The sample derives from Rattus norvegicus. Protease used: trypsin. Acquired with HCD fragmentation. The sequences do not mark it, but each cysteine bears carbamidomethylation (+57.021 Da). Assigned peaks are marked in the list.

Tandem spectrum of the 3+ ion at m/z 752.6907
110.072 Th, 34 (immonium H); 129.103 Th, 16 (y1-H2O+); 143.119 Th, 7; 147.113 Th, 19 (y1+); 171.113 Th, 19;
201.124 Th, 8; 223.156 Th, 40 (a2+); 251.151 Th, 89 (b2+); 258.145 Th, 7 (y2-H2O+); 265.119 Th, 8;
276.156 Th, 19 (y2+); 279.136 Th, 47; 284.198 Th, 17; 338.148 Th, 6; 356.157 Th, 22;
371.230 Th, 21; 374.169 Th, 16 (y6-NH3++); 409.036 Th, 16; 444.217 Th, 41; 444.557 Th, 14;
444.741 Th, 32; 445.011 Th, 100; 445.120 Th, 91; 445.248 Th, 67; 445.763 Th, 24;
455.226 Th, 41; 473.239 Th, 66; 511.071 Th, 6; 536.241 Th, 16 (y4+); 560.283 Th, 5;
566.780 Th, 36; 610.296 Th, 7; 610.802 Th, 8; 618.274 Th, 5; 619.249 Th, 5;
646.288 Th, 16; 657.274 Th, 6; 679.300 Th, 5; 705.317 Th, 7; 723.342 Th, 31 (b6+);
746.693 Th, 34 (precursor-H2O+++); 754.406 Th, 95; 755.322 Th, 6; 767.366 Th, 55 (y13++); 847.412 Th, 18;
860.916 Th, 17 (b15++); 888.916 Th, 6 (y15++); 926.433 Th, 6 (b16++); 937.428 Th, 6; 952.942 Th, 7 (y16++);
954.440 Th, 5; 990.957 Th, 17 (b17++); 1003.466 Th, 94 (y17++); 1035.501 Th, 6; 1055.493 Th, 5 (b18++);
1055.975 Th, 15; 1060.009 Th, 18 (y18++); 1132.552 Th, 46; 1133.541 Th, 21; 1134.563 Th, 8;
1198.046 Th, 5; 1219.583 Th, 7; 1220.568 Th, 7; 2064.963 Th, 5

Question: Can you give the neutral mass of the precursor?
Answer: 2255.050 Da, calculated as (m/z − 1.00728) × 3.

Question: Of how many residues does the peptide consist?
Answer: It contains 19 residues.

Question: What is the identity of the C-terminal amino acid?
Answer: K = lysine.

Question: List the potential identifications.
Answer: {"HLTQQDTRPAEQSLDMEEK": 0.99}

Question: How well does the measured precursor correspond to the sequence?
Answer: That is an error of +0.6 ppm, since the calculated m/z is 752.6902.